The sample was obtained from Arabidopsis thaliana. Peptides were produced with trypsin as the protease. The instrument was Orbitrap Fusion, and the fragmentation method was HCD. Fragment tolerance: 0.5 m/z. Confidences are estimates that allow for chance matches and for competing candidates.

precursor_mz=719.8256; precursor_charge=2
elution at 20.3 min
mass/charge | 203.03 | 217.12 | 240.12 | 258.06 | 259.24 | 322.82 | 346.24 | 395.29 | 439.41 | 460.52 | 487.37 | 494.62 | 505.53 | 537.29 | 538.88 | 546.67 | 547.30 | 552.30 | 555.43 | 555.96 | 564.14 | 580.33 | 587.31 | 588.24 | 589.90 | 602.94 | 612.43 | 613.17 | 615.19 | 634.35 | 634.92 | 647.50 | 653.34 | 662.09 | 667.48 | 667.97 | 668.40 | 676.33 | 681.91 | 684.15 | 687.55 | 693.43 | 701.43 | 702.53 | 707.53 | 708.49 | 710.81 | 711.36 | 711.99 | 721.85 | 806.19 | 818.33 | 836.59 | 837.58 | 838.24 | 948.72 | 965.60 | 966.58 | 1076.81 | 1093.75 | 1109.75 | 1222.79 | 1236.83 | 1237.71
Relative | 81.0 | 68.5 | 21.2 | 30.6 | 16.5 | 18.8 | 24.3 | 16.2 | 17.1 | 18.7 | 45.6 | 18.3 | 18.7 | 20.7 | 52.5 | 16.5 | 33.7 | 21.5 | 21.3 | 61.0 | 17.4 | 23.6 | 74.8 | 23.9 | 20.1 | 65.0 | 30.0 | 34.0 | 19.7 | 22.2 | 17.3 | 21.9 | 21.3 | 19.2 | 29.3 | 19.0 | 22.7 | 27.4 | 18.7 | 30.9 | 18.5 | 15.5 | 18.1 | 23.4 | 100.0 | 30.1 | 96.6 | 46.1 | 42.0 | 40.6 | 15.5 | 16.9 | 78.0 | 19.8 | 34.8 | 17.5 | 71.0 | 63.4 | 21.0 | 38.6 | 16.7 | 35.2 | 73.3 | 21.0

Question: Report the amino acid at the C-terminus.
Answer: The residue is serine (S).

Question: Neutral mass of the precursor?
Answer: 1437.637 Da, where the mass equals 2 times (m/z − 1.00728).

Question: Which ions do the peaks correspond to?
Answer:
y2: 203.03
y4: 487.37
y6: 707.53
y7: 836.59
y8: 965.60
y9: 1093.75
y9^2: 547.30
y10: 1222.79
b2: 217.12
b3: 346.24
b10: 1236.83
b11^2 or y11-18^2: 667.48
p-18^2: 710.81
y6+i: 708.49
y7+i: 837.58
b10+i: 1237.71

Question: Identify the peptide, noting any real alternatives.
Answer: SEEQEEGYRKPS, secure, 99%

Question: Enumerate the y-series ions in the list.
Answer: y2, y4, y6, y7, y8, y9 and y10.

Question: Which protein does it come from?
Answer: Uncharacterized protein At5g39570 (At5g39570, Q9FKA5), residues 199 to 210.